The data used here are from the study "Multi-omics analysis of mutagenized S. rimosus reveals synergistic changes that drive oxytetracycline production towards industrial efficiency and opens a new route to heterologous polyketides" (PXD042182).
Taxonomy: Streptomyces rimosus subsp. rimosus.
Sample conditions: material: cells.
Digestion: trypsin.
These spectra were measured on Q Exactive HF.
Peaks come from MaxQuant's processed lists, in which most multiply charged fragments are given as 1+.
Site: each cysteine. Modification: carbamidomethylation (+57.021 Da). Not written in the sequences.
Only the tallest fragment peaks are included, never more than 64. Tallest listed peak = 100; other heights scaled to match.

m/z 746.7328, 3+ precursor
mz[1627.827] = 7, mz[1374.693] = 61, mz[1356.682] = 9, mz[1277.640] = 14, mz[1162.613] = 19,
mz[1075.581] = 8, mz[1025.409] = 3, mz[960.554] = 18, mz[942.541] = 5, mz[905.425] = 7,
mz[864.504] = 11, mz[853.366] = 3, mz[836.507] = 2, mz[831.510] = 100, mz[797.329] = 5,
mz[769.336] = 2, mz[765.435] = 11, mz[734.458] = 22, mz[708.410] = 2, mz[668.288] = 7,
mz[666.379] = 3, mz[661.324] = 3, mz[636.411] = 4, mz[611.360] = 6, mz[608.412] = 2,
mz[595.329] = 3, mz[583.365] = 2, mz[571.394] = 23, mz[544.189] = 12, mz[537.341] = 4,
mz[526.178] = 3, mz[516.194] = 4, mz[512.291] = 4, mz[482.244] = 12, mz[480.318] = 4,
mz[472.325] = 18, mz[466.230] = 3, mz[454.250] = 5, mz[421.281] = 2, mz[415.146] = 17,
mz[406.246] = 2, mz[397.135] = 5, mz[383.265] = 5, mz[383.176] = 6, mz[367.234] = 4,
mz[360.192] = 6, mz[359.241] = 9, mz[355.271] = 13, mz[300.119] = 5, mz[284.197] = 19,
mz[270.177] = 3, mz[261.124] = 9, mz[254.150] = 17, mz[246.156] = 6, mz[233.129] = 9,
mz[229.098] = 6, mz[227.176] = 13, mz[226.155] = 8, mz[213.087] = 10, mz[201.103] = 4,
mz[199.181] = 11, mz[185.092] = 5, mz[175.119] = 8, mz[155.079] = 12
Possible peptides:
* LLGVPMPGVPDSDEPYVLIAR, 0.99
Elemental formula: C102H164N24O30S | Share of listed intensity explained: 84% | Bond coverage: 19 of 20 | Precursor neutral mass: 2237.177 Da | Stretches of unproven order: none
Ions assigned: 831.510 y7, 1374.693 y12, 571.394 y5, 734.458 y6, 1162.613 y10, 284.197 b3, 960.554 y8, 472.325 y4, 415.146 internal PDSD, 254.150 internal GVP, 1277.640 y11, 227.176 b2, 355.271 a4, 482.244 internal PMPGV, 544.189 internal PDSDE, 199.181 a2, 864.504 b9, 765.435 b8, 213.087 internal PD, 233.129 internal PY-CO, 359.241 y3, 1356.682 y12-H2O, 261.124 internal PY, 1075.581 y9, 175.119 y1, 1627.827 y15, 360.192 internal PYV, 246.156 y2, 383.176 internal PMPG, 611.360 b6, 942.541 y8-H2O, 300.119 internal PDS, 383.265 b4, 185.092 internal PD-CO, 367.234 internal LGVP, 480.318 b5, 466.230 internal PGVPD, 836.507 a9, 583.365 a6, 708.410 b7